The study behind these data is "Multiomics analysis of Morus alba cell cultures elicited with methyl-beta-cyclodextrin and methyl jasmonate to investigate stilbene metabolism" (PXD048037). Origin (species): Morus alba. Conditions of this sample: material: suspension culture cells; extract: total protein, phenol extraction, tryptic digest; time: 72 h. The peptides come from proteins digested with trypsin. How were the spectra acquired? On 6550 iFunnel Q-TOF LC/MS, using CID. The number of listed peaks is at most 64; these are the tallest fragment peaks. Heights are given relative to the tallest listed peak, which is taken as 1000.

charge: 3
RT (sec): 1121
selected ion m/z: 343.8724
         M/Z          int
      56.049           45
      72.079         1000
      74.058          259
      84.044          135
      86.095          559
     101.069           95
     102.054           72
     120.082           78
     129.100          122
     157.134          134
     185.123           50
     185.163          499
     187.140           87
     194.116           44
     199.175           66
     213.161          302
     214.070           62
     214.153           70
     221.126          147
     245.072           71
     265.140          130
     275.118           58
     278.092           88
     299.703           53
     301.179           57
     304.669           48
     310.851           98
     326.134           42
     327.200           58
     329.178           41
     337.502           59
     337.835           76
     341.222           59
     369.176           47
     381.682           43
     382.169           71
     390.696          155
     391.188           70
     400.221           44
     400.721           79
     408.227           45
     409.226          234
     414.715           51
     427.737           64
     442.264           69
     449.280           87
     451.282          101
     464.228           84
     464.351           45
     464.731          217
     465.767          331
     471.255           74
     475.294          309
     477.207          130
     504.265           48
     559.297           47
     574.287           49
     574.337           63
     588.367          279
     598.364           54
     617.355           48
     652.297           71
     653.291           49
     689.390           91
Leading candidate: VLQISGERK
ID confidence: moderate
Measured neutral mass: 1028.595 Da
Peak assignments: 72.079 = imm. V, 84.044 = imm. E-H2O, 86.095 = imm. L/I, 102.054 = imm. E, 185.163 = a2, 213.161 = b2, 310.851 = y8+++, 341.222 = b3, 400.221 = y7-H2O++, 400.721 = y7-NH3++, 409.226 = y7++, 442.264 = int. LQIS, 465.767 = y8++, 598.364 = b6, 689.390 = y6